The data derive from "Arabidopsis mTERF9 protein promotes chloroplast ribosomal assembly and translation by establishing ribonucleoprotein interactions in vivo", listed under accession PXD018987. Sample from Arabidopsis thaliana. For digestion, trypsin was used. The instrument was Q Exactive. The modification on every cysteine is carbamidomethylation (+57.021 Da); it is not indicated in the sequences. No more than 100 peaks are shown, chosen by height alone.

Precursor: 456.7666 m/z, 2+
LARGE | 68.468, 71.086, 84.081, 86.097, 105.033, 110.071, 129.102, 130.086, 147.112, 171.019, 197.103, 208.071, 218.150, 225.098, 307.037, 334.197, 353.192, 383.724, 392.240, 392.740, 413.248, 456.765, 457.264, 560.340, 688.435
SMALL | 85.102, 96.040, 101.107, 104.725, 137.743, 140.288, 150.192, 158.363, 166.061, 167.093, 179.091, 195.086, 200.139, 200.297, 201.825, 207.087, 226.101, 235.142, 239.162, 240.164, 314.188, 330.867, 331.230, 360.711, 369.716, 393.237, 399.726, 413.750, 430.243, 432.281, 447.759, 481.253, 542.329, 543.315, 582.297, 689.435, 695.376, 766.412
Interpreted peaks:
147.112: y1
218.150: y2
331.230: y3
432.281: y4
560.340: y5
688.435: y6
413.248: y7++
225.098: b2
353.192: b3
481.253: b4
582.297: b5
695.376: b6
766.412: b7
129.102: y1-H2O
130.086: y1-NH3
200.139: y2-H2O
542.329: y5-H2O
543.315: y5-NH3
207.087: b2-H2O
197.103: a2
447.759: prec-H2O++
456.765: prec++
84.081: K-NH3 immonium
86.097: L/I immonium
101.107: K immonium
110.071: H immonium
226.101: b2 M+1
413.750: y7++ M+1
457.264: prec++ M+1
689.435: y6 M+1
Possible peptides:
- SHKQTIAK [99%]
Modified residues: none
Molecular formula: C39H69N13O12
Mass error: -0.2 ppm
Explained intensity: 68%
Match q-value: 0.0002
Order not fixed by the main ion series: none